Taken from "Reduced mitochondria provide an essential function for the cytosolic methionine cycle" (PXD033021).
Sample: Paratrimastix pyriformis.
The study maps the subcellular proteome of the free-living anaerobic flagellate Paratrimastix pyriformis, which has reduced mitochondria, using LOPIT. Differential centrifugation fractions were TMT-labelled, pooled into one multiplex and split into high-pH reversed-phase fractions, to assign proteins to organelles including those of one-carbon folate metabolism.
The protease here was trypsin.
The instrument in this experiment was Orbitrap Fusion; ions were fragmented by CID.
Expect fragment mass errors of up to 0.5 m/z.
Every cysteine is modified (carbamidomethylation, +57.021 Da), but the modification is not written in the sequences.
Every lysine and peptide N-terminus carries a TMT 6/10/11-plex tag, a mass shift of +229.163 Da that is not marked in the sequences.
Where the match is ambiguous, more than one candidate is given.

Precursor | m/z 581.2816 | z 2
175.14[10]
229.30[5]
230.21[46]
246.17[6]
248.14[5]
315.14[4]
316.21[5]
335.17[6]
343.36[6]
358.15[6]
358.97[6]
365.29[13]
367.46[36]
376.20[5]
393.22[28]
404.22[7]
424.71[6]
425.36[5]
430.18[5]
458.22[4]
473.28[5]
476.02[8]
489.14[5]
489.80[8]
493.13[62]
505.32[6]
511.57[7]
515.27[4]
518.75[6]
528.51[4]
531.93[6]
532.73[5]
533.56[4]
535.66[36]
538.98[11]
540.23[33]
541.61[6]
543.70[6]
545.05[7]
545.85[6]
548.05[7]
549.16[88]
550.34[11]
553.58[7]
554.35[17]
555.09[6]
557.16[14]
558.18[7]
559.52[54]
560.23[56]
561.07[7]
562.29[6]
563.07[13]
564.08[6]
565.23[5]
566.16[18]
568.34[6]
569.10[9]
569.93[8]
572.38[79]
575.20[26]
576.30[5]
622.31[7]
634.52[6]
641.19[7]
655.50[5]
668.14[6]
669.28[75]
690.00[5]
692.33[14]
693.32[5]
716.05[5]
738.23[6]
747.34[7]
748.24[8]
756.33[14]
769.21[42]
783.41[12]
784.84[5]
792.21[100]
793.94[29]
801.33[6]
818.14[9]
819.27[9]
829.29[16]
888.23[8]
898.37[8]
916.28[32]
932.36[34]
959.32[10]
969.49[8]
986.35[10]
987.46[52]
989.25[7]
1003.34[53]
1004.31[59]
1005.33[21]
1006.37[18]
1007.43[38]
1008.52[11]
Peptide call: YFECSAR
Match confidence: 0.99
PTMs: only the fixed ones
Explained intensity: 28%
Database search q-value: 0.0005
Species: Paratrimastix pyriformis
Neutral mass: 1160.549 Da
Peak assignments: 175.14 y1; 246.17 y2; 315.14 y3-18; 365.29 a1; 393.22 b1; 493.13 y4; 540.23 b2; 572.38 parent-18(2+); 622.31 y5; 641.19 a3; 669.28 b3; 769.21 y6; 829.29 b4; 898.37 b5-18; 916.28 b5; 987.46 b6